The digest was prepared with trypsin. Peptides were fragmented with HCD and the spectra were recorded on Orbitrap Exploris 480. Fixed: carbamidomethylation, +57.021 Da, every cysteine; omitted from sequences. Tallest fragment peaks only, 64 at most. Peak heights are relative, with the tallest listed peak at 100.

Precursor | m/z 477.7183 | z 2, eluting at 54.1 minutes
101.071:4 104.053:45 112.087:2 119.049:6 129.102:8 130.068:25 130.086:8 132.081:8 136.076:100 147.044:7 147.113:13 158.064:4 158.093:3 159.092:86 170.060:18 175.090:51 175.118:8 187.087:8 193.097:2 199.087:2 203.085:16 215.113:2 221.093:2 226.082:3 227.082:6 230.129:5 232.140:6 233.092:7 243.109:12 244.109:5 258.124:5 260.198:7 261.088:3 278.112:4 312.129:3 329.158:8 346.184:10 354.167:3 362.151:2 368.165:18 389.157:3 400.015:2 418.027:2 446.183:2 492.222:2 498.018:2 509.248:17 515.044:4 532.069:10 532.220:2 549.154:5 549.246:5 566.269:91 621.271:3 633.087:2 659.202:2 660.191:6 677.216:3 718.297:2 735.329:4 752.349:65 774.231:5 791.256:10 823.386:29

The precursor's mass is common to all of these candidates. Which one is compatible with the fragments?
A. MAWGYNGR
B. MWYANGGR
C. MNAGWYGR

Option A: MAWGYNGR.

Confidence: 0.99
Marked peaks: 104.053 (Imm-M); 112.087 (Imm-R-NH3); 136.076 (Imm-Y); 158.093 (y1-NH3+); 159.092 (Imm-W); 175.090 (a2+); 175.118 (y1+); 193.097 (int(GY-CO)); 203.085 (b2+); 215.113 (y2-NH3+); 221.093 (int(GY)); 230.129 (int(AW-CO)); 232.140 (y2+); 244.109 (int(WG)); 258.124 (int(AW)); 278.112 (int(YN)); 329.158 (y3-NH3+); 346.184 (y3+); 368.165 (y6-NH3++); 446.183 (b4+); 492.222 (y4-NH3+); 509.248 (y4+); 549.246 (y5-NH3+); 566.269 (y5+); 735.329 (y6-NH3+); 752.349 (y6+); 823.386 (y7+)